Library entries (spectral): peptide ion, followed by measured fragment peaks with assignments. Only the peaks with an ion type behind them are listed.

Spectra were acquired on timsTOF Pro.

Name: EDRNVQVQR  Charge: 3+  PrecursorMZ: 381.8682
-----
286.150 [16] (y2-NH3)
303.176 [38] (y2)
386.176 [7] (int DRN)
401.178 [39] (b3)
402.245 [63] (y3)
487.225 [16] (a4)
497.211 [100] (b4-H2O)
498.190 [9] (b4-NH3)
499.263 [10] (y8-NH3²⁺)
499.764 [10] (y8-NH3²⁺+i)
513.276 [100] (y4-NH3)
515.220 [66] (b4)
530.305 [57] (y4)
586.297 [32] (a5)
596.278 [11] (b5-H2O)
614.292 [40] (b5)
724.326 [11] (b6-H2O)
742.353 [6] (b6)
-----
Match confidence: secure